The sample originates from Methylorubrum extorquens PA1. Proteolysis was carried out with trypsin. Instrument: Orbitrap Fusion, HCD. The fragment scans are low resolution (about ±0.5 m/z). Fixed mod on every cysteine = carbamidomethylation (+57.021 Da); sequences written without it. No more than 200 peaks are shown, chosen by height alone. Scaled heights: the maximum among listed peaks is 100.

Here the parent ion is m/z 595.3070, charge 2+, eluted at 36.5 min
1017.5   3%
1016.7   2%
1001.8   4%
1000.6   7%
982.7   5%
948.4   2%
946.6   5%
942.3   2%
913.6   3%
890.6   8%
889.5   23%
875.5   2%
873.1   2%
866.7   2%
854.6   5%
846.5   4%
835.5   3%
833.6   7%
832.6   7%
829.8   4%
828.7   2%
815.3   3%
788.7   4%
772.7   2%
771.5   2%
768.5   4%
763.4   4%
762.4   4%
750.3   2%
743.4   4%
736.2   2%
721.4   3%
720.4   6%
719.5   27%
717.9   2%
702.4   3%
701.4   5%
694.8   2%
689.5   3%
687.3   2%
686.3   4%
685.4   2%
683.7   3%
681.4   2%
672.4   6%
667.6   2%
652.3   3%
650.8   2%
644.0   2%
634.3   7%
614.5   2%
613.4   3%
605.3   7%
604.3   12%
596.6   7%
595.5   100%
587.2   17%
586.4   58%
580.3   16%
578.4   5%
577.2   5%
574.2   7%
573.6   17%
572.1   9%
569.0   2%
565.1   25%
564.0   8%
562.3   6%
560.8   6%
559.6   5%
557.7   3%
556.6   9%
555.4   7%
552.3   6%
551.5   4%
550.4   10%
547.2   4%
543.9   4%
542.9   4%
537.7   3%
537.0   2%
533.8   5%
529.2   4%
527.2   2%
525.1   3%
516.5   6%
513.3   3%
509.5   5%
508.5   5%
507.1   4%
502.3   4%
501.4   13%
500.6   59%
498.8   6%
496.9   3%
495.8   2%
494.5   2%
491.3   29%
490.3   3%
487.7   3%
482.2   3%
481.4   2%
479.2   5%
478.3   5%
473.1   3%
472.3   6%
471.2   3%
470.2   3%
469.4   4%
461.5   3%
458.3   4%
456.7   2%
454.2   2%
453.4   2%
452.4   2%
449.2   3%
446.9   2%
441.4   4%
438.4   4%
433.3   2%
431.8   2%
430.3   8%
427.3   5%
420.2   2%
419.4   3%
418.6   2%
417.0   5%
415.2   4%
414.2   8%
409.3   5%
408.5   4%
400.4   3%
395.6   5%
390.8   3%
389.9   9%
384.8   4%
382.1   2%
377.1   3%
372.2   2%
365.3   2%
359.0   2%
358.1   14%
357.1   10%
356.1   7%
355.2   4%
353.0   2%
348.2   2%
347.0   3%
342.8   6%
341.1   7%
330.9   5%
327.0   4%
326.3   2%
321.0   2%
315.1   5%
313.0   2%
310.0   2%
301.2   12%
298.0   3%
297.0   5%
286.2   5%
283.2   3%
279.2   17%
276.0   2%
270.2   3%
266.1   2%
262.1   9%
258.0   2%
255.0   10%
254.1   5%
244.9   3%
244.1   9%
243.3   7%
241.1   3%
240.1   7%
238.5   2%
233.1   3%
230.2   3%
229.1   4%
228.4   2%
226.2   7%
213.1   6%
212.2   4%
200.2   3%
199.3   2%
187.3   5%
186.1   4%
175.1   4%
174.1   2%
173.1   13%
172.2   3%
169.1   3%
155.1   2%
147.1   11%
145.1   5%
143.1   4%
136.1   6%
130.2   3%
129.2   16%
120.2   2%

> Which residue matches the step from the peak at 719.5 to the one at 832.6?
The peaks are 113.1 apart, matching leucine or isoleucine (L/I) with residue mass 113.1.

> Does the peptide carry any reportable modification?
Yes, modified as follows: carbamylation on the N-terminus.

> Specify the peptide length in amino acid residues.
10 residues long.

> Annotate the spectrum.
145.1 (a1); 147.1 (y1); 173.1 (b1); 244.1 (y2-H2O); 262.1 (y2); 301.2 (b2); 341.1 (b3-NH3); 358.1 (b3); 359.0 (b3 isotope); 372.2 (y3-H2O); 417.0 (y7^2); 454.2 (b4-NH3); 491.3 (y4); 586.4 (precursor-H2O^2); 604.3 (y5); 701.4 (y6-H2O); 719.5 (y6); 720.4 (y6 isotope); 832.6 (y7); 889.5 (y8); 890.6 (y8 isotope); 1000.6 (y9-NH3); 1017.5 (y9)

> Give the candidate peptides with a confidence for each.
(carb)-EQGIDLTKDK - fairly confident

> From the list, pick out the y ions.
y1, y2, y4, y5, y6, y7, y8 and y9.

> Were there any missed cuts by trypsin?
1 missed, following K8.